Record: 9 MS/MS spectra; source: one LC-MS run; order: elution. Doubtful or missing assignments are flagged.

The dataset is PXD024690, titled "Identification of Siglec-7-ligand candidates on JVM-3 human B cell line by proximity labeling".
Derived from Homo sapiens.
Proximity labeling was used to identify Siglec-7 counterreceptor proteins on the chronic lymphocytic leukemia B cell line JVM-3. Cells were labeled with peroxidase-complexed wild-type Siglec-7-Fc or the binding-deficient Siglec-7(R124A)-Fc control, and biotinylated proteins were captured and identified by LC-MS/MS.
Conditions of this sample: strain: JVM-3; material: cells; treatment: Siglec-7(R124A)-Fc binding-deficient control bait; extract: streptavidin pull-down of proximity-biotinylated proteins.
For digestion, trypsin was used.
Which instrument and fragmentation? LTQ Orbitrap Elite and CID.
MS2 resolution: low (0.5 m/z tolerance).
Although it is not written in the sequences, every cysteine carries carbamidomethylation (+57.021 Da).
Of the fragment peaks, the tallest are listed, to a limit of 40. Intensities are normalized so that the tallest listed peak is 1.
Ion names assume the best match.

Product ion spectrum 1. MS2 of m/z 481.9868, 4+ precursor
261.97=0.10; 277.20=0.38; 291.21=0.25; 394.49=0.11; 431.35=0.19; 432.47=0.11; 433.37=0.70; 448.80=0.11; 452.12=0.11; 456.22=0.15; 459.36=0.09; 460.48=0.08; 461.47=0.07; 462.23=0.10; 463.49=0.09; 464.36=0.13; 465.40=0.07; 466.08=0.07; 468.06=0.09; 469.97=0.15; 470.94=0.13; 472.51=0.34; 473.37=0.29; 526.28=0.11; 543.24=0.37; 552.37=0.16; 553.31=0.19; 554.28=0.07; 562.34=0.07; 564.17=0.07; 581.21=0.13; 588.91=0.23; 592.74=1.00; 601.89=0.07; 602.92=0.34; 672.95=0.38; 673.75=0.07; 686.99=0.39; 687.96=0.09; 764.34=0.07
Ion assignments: -
Ranked matches: no peptide assigned

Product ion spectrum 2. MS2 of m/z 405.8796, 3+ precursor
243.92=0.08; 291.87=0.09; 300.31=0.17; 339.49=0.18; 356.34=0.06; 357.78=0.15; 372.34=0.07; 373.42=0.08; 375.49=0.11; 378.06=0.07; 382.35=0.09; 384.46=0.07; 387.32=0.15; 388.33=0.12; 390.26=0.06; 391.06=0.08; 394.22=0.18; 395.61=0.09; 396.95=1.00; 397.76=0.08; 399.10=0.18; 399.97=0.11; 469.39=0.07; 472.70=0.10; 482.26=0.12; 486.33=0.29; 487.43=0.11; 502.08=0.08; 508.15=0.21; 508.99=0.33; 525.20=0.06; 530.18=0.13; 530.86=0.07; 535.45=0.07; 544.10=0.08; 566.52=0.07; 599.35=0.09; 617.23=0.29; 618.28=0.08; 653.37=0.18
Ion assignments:
372.34  y3
486.33  y4
599.35  y5
357.78  y6 2+
472.70  y8 2+
530.18  y9 2+
502.08  b4
617.23  b5
535.45  b9 2+
300.31  y5 2+ or b5-H2O 2+
487.43  y4 iso1
618.28  b5 iso1
Ranked matches: {"(+27.99)-KDTEDINKPK": "80%", "K(+27.99)DTEDINKPK": "5%"}
From protein: Nucleolar complex protein 3 homolog (NOC3L, Q8WTT2); Protein positions: 436-445

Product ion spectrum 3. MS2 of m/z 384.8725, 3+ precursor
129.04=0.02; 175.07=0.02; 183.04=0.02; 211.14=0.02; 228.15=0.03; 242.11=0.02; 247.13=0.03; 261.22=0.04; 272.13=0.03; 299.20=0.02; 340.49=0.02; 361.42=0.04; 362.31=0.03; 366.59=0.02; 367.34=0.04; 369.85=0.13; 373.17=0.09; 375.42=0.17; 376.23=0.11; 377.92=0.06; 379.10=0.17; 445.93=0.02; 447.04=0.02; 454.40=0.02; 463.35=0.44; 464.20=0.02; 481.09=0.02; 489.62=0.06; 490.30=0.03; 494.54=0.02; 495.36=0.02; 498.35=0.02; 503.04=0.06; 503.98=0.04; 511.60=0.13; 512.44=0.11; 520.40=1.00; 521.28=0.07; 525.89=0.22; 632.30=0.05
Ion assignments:
463.35  y7 2+
520.40  y8 2+
228.15  b2
261.22  b4 2+
211.14  b2-NH3
511.60  y8-H2O 2+ or y8-NH3 2+
379.10  prec-H2O 3+
Ranked matches: {"LNK(+27.99)HEENLK": "90%"}
Mass error: +1.9 ppm; From protein: Large ribosomal subunit protein uL29 (RPL35, P42766); Protein positions: 95-103; Residues the ladder does not order: K3-H4, E5-K9

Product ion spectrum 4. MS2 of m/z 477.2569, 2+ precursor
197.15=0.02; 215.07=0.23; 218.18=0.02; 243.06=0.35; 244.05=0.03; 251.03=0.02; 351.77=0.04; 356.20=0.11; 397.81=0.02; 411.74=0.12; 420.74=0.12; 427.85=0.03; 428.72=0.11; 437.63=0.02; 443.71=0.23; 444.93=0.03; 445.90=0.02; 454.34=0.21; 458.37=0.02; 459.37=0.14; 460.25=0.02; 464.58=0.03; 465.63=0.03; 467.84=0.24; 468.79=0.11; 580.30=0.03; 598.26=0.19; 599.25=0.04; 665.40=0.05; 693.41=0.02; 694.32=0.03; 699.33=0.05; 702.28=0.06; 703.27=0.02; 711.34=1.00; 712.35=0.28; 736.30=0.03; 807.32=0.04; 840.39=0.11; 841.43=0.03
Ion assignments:
218.18  y2
598.26  y5
711.34  y6
840.39  y7
420.74  y7 2+
243.06  b2
356.20  b3
599.25  b5
736.30  b6
807.32  b7
580.30  y5-H2O
693.41  y6-H2O
694.32  y6-NH3
411.74  y7-H2O 2+
215.07  a2
712.35  y6 iso1
841.43  y7 iso1
Ranked matches: {"IEIS(+27.99)QHAK": "90%"}
Mass error: +1.5 ppm; From protein: Large ribosomal subunit protein eL43 (RPL37A, P61513); Protein positions: 29-36; Residues the ladder does not order: S4-Q5

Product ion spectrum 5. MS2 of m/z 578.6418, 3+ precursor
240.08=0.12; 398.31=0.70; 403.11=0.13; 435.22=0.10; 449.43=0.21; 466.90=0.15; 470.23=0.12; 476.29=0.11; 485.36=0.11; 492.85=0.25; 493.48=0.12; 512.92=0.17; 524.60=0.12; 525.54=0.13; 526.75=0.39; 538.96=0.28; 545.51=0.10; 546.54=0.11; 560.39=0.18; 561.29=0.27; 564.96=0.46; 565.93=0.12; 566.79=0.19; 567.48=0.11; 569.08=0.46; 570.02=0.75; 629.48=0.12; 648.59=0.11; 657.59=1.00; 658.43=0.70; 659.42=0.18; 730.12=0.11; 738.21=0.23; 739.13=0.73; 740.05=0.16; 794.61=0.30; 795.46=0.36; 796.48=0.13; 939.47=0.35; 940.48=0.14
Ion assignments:
795.46  y7
398.31  y7 2+
466.90  y8 2+
564.96  y10 2+
657.59  y12 2+
739.13  y13 2+
526.75  y14 3+
939.47  b9
470.23  b9 2+
538.96  b10 2+
567.48  b11 2+
738.21  b14 2+
794.61  b15 2+
485.36  y4-NH3
240.08  b3-H2O
403.11  b4-H2O
796.48  y7 iso1
940.48  b9 iso1
Ranked matches: {"(+27.99)-GATYGKPVHHGVNQLK": "80%", "GAT(+27.99)YGKPVHHGVNQLK": "10%"}
From protein: Large ribosomal subunit protein eL15 (RPL15, P61313); Protein positions: 78-93

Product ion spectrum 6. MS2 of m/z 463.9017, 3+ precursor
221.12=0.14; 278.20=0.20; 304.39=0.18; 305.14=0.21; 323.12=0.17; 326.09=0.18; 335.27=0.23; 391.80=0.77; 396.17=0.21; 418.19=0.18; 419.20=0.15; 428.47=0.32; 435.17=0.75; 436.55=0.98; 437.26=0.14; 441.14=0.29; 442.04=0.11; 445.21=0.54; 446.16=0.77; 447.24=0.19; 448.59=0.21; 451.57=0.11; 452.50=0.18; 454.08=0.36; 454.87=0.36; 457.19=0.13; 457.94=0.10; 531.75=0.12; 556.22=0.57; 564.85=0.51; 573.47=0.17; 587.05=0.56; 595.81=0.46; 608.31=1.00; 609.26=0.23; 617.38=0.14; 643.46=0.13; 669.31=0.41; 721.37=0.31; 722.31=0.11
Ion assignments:
441.14  y3
221.12  y3 2+
556.22  y4
669.31  y5
335.27  y5 2+
391.80  y6 2+
396.17  b3
305.14  b5 2+
721.37  b6
418.19  b7 2+
608.31  b10 2+ or b5
457.94  prec-H2O 3+
442.04  y3 iso1
722.31  b6 iso1
Ranked matches: {"(+27.99)-RPNPDILDHER": "65%"}

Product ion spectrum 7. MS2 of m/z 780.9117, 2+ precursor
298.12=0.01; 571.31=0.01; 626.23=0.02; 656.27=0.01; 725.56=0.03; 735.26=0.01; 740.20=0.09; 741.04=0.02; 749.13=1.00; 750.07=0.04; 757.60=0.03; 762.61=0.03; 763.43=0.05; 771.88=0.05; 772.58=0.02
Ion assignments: -
Ranked matches: no peptide assigned

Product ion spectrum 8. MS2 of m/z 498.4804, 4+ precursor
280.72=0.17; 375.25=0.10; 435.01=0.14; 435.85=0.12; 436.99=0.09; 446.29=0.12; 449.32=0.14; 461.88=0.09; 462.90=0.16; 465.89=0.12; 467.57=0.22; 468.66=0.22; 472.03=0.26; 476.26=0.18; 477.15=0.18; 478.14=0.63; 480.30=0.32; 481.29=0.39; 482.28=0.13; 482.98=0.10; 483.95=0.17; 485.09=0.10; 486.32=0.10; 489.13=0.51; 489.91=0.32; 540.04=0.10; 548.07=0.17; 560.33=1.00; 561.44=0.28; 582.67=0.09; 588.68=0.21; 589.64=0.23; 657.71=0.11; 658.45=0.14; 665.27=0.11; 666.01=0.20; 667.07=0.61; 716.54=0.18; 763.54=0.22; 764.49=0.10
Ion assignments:
375.25  y3
446.29  y4
560.33  y6
481.29  b5
667.07  b12 2+
716.54  b13 2+
665.27  b7-H2O
482.28  b5 iso1
561.44  y6 iso1
Ranked matches: {"NAHSATTWS(+27.99)GQYVGGAEAR": "20%", "(+27.99)-NAHSATTWSGQYVGGAEAR": "5%"}

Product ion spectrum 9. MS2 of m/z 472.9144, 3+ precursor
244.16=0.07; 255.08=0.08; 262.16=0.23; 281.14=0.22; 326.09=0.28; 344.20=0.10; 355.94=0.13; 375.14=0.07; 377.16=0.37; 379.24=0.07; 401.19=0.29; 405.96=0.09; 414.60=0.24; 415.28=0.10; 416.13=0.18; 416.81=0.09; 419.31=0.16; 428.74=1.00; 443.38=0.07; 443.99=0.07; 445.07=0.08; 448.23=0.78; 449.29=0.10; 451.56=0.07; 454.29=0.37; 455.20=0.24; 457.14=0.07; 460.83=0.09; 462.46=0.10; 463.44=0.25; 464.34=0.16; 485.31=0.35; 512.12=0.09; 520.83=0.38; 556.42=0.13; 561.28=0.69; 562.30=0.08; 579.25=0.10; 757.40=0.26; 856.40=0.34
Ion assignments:
377.16  y3
448.23  y4
561.28  y5
281.14  y5 2+
415.28  b3
856.40  b7
428.74  b7 2+
485.31  b8 2+
520.83  b9 2+
556.42  b10 2+
757.40  b6 or y7-NH3
449.29  y4 iso1
562.30  y5 iso1
Ranked matches: {"REELS(+27.99)NVLAAMR": "55%", "(+27.99)-REELSNVLAAMR": "20%"}